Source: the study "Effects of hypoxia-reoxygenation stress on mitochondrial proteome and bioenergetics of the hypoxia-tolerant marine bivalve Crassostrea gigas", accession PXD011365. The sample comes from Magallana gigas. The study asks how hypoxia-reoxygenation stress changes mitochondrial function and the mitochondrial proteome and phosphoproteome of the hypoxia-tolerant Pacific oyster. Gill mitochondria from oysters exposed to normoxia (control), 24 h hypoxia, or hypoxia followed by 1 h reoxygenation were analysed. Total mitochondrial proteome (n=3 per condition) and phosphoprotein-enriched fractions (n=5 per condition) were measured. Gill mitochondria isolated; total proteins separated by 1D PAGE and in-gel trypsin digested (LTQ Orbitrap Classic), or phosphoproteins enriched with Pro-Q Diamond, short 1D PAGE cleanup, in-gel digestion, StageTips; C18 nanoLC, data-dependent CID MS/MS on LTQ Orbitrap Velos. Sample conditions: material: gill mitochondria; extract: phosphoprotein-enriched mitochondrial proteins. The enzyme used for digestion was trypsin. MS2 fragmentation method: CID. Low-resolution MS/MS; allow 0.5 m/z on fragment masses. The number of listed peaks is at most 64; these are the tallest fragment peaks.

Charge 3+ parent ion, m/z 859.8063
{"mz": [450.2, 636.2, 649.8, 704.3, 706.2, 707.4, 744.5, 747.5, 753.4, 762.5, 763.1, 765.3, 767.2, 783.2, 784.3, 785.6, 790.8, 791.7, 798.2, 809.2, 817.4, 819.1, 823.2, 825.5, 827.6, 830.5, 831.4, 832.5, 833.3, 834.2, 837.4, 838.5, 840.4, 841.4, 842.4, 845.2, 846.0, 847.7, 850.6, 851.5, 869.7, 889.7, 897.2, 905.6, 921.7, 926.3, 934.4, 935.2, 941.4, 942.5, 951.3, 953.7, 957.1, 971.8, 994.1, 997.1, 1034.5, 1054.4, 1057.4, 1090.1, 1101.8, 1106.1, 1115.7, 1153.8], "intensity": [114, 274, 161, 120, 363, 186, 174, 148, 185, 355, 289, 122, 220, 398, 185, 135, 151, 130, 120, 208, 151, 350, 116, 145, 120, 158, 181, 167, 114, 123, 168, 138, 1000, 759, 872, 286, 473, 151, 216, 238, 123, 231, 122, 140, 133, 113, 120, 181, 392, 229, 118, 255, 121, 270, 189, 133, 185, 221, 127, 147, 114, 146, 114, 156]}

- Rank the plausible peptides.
  * VLWWSIAQTVILLITGFWQM[Oxidation]R (confidence 99%)

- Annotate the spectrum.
  y6 840.4
y5 783.2
y7 941.4
b12++ 706.2
b13++ 762.5
b14++ 819.1
y4 636.2
b17++ 971.8
y16++ 953.7
y7 isotope 942.5
y8 1054.4
y5 isotope 784.3
y18++ 1090.1
y17++ 997.1
b15++ 869.7
y15++ 897.2
y5-H2O 765.3
y3 450.2

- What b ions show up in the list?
  b12, b13, b14, b15 and b17.

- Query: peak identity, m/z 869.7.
  The peak at m/z 869.7 comes from b15++, that is, the first 15 residues (VLWWSIAQTVILLIT), charge 2+.